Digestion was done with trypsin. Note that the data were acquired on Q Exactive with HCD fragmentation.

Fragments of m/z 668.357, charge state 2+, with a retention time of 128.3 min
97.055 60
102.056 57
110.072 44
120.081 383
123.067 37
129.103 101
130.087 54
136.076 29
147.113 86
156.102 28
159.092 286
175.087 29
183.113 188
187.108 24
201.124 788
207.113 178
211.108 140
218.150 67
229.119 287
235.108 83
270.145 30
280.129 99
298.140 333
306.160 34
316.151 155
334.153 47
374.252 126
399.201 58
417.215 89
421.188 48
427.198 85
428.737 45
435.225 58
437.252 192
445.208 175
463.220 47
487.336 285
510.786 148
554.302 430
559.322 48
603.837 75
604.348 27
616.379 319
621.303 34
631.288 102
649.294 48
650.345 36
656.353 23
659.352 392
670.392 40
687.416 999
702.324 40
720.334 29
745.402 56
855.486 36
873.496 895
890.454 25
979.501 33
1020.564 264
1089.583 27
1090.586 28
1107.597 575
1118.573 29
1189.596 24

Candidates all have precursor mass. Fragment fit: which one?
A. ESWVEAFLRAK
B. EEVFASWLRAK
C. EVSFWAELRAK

Which one? C, EVSFWAELRAK.

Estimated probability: 99%
Matched peaks: {"687.416": "y6", "873.496": "y7", "201.124": "a2", "1107.597": "y9", "554.302": "y9 2+", "659.352": "precursor-H2O 2+", "120.081": "imm(F)", "298.140": "b3-H2O", "616.379": "y5", "229.119": "b2", "159.092": "imm(W)", "487.336": "y4", "1020.564": "y8", "437.252": "y7 2+", "207.113": "internal-SF-CO", "445.208": "b4-H2O", "316.151": "b3", "510.786": "y8 2+", "211.108": "b2-H2O", "374.252": "y3", "631.288": "b5-H2O", "129.103": "y1-H2O", "147.113": "y1", "235.108": "internal-SF", "603.837": "y10 2+", "218.150": "y2", "435.225": "a4", "102.056": "a1", "130.087": "y1-NH3", "649.294": "b5", "421.188": "internal-SFW", "334.153": "internal-FW", "463.220": "b4", "428.737": "y7-NH3 2+", "670.392": "y6-NH3", "702.324": "b6-H2O", "855.486": "y7-H2O", "306.160": "internal-FW-CO", "621.303": "a5", "720.334": "b6", "1118.573": "b9", "1090.586": "y9-H2O 13C", "1089.583": "y9-H2O", "1189.596": "b10", "187.108": "internal-VS"}